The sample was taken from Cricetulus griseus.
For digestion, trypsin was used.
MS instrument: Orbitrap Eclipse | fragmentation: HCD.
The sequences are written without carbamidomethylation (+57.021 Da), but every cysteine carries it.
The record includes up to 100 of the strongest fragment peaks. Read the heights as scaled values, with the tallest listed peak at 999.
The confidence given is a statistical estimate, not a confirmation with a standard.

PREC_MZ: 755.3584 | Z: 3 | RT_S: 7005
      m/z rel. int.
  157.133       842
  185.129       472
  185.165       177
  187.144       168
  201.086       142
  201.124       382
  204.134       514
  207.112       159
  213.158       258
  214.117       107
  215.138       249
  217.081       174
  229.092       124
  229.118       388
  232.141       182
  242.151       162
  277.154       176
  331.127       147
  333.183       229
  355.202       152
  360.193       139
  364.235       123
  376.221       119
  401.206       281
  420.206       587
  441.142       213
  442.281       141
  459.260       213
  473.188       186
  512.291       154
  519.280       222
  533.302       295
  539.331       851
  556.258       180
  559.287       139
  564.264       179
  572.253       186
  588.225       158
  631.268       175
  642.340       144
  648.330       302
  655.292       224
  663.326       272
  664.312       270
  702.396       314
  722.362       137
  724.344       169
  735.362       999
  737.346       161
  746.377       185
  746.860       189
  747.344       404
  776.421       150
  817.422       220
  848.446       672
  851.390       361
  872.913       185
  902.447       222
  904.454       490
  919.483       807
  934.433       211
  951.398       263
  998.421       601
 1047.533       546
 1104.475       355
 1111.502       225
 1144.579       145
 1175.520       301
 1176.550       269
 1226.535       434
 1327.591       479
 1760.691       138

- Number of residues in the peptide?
  Length: 21 residues.

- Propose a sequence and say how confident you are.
  VEEDVMSDQALQALSDSLGTR (confidence 0.99)

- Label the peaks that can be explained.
  333.183 y3
533.302 y5
648.330 y6
735.362 y7
848.446 y8
919.483 y9
1047.533 y10
229.118 b2
473.188 b4
572.253 b5
902.447 y9-17
1327.591 b12-18
201.124 a2
331.127 internal SDQ

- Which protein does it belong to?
  Calpastatin (Cast, A0A9J7FIS5), residues 364 to 384 (other genes whose proteins hold it: 1).